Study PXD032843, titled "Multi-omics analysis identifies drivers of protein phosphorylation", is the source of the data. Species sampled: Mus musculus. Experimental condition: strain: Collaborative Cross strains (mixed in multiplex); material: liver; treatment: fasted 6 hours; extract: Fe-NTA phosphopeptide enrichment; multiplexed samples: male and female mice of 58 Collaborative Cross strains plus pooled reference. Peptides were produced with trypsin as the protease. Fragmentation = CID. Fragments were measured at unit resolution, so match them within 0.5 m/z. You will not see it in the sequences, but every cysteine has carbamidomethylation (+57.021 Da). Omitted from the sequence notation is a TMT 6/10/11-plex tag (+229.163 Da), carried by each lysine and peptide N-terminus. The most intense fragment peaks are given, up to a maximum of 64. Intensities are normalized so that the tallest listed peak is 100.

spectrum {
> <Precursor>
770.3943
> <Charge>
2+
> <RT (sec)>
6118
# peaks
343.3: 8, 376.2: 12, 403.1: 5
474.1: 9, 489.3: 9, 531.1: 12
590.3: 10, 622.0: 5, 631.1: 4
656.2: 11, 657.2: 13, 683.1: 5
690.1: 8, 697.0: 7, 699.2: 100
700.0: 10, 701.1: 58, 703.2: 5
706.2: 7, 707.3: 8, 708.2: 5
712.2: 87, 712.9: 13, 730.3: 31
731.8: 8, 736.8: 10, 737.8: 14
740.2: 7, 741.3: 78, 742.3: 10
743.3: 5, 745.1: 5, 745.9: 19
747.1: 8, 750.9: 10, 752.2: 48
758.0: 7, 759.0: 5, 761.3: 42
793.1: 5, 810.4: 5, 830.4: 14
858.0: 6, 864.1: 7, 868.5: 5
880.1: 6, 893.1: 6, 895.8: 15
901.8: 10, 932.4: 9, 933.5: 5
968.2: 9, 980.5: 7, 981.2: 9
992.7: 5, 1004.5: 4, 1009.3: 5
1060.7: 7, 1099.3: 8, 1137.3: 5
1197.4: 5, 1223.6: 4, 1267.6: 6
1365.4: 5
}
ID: IMGTS[+79.9663]PLQIDR
Match confidence: 75%
Could also be: IMGT[+79.9663]SPLQIDR, probability 25%
These differ only in where the modification sits.
Precursor neutral mass: 1538.774 Da
Matched peaks for the leading candidate:
ion	m/z
b1	343.3
y3	403.1
b2	474.1
y4 or b3	531.1
y10-H2O++	590.3
b5-H3PO4	701.1
y6	741.3
y6 isotope	742.3
prec-H2O++	761.3
y7-H3PO4	810.4
y9-H3PO4	968.2
y10-H3PO4	1099.3
b8	1137.3
y10	1197.4
b10-H3PO4	1267.6
b10	1365.4